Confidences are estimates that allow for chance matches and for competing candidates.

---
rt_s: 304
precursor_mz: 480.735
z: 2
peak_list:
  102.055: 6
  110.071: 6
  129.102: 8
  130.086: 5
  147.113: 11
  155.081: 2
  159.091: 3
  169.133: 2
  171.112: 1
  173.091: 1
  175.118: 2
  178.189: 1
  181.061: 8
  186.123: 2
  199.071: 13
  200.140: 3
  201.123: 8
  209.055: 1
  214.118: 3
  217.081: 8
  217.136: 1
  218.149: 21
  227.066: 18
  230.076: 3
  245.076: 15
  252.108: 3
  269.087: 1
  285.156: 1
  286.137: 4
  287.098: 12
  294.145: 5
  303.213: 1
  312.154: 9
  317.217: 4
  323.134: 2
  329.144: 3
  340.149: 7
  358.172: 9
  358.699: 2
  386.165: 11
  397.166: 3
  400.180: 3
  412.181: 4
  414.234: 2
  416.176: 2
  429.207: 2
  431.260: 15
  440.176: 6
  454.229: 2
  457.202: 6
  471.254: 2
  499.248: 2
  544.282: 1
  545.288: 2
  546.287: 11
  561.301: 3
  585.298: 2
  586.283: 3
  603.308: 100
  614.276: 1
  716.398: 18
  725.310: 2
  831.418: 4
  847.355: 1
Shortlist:
#1 EDIGDNVAK: 99%
PTMs: none; Calculated mass: 959.4560 Da; Intensity explained: 75%; Backbone bonds with an ion: 8 of 8; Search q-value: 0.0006; Observed mass: 959.455 Da
Peak identities:
| m/z | ion |
|---|---|
| 102.055 | a1 |
| 129.102 | y1-H2O |
| 130.086 | y1-NH3 |
| 147.113 | y1 |
| 171.112 | internal IG |
| 186.123 | internal NV-CO |
| 200.140 | y2-H2O |
| 201.123 | y2-NH3 |
| 214.118 | internal NV |
| 217.081 | a2 |
| 218.149 | y2 |
| 227.066 | b2-H2O |
| 230.076 | internal DN |
| 245.076 | b2 |
| 285.156 | internal NVA |
| 286.137 | internal DIG |
| 287.098 | internal GDN |
| 317.217 | y3 |
| 329.144 | internal DNV |
| 340.149 | b3-H2O |
| 358.699 | y7(2+) |
| 386.165 | internal GDNV |
| 397.166 | b4-H2O |
| 400.180 | internal IGDN |
| 414.234 | y4-NH3 |
| 431.260 | y4 |
| 546.287 | y5 |
| 585.298 | y6-H2O |
| 586.283 | y6-NH3 |
| 603.308 | y6 |
| 716.398 | y7 |
| 725.310 | b7-H2O |
| 831.418 | y8 |

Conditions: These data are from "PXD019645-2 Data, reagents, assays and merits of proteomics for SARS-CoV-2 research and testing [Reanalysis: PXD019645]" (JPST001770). Digestion of the proteins employed trypsin. Spectrometer: Orbitrap Fusion Lumos.